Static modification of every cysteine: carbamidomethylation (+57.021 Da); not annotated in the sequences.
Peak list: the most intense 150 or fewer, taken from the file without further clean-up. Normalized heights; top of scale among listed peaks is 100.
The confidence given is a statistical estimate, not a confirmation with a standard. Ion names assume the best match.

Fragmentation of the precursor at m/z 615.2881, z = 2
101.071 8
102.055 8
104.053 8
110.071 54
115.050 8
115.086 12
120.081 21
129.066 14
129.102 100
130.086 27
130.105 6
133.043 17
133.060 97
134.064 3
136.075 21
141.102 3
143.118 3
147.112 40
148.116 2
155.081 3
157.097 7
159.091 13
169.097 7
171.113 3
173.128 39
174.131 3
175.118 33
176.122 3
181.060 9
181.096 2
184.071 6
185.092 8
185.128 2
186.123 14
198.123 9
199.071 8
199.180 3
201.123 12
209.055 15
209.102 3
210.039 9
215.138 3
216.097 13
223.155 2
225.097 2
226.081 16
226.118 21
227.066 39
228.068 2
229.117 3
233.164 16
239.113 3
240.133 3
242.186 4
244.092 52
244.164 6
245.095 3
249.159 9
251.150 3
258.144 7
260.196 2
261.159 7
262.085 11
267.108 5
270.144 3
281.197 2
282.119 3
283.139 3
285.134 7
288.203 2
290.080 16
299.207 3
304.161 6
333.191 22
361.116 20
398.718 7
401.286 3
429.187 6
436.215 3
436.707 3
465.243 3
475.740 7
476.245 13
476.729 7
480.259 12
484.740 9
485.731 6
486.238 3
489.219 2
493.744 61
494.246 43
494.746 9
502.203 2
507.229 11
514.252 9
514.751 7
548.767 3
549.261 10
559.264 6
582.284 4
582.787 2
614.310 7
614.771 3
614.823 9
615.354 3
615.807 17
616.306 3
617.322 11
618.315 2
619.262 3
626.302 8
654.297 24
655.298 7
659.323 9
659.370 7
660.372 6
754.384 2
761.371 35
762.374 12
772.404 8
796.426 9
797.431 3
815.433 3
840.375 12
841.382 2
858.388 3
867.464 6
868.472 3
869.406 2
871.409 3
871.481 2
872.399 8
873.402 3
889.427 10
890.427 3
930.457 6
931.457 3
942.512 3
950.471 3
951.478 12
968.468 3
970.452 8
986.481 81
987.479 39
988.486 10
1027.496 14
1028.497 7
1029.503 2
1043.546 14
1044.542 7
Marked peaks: y1-H2O 129.102; y8 986.481; y8^2+ 493.744; immonium H 110.071; b2 244.092; y8^2+ M+1 494.246; y1 147.112; y8 M+1 987.479; b2-NH3 227.066; y6 761.371; y1-NH3 130.086; internal PQGSHF 654.297; y2 333.191; immonium F 120.081; b2-H2O 226.081; immonium W 159.091; a2 216.097; y3 480.259; y6 M+1 762.374; internal PQGSH 507.229; y4 617.322; y7 889.427; y8 M+2 988.486; y9-NH3^2+ 549.261; y8-H2O^2+ 484.740; y8^2+ M+2 494.746; immonium Q 101.071; y7-NH3 872.399; internal PQGSHF M+1 655.298; internal GSHF 429.187; y1-H2O M+1 130.105; y9-H2O^2+ 548.767; internal PQG 283.139; internal GSH 282.119; y7-NH3 M+1 873.402; y7 M+1 890.427; y7-H2O^2+ 436.215; b2 M+1 245.095; y7-NH3^2+ 436.707; y8-H2O 968.468; y1 M+1 148.116; b2-NH3 M+1 228.068
Candidate: DQPQGSHFWK, secure
Mods: none; Calculated mass: 1228.5625 Da; Backbone bonds with an ion: 7 of 9; From protein: Homeobox protein Hox-D13 (HOXD13, P35453); Measured neutral mass: 1228.562 Da; Stretches of unproven order: D1-Q2, G5-S6

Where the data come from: Sample organism: Homo sapiens. Recorded for this sample: method: strong cation exchange fractionation; extract: strong cation exchange peptide fraction; fraction: SCX fraction X. Digestion was done with trypsin. Fragmentation type: HCD.